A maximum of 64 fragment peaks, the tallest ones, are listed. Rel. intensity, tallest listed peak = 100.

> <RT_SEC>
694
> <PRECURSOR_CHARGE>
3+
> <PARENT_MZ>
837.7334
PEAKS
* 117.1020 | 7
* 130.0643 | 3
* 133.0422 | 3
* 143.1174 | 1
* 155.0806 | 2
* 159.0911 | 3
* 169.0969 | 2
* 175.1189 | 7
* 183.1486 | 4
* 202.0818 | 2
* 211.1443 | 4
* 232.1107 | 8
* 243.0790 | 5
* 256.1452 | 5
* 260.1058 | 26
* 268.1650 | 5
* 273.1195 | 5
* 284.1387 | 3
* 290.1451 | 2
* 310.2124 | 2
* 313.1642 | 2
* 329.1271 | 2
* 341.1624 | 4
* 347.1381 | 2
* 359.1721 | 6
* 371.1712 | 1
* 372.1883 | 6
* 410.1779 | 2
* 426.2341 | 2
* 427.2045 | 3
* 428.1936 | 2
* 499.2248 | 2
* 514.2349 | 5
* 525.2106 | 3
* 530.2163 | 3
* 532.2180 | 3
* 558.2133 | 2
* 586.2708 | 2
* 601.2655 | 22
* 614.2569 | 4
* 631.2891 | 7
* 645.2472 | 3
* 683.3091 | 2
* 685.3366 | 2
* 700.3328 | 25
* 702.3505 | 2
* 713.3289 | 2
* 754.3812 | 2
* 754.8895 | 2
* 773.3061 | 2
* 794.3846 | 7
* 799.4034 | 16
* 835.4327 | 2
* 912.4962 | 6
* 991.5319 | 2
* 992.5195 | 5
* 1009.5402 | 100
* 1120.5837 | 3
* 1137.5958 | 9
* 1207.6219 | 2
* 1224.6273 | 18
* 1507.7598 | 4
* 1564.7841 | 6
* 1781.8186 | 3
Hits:
1. VC(cam)VSNAVGC(cam)GPWSQPLVVSSHDR: near certain
Modified residues: carbamidomethylation on C2 and carbamidomethylation on C9
Formula: C106H167N33O34S2
Error: -0.4 ppm
Matched intensity: 86%
Bonds covered: 17 of 22
Precursor neutral mass: 2510.178 Da
Annotated peaks: imm(C(cam)) = 133.04; GP internal = 155.08; imm(W) = 159.09; y1 = 175.12; PL-CO internal = 183.15; SN internal = 202.08; PL internal = 211.14; a2 = 232.11; PW-CO internal = 256.15; b2 = 260.11; y2-NH3 = 273.12; PW internal = 284.14; y2 = 290.15; PLV internal = 310.21; C(cam)VS-H2O internal = 329.13; b3-H2O = 341.16; C(cam)VS internal = 347.14; b3 = 359.17; PWS internal = 371.17; VSNA internal = 372.19; y3-NH3 = 410.18; SQPL internal = 426.23; y3 = 427.20; b4-H2O = 428.19; PWSQ internal = 499.22; y4 = 514.23; y5 = 601.27; b6-NH3 = 614.26; b6 = 631.29; y6-NH3 = 683.31; y6 = 700.33; b7-NH3 = 713.33; y13 2+ = 754.38; y13 2+ M+1 = 754.89; y7 = 799.40; y8 = 912.50; y9-H2O = 991.53; y9-NH3 = 992.52; y9 = 1009.54; y10-NH3 = 1120.58; y10 = 1137.60; y11 = 1224.63; y13 = 1507.76; y14 = 1564.78; y16 = 1781.82

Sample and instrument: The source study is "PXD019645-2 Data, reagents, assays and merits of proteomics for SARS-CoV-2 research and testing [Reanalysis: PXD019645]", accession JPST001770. The protease used was trypsin. Acquisition was done on Orbitrap Fusion Lumos.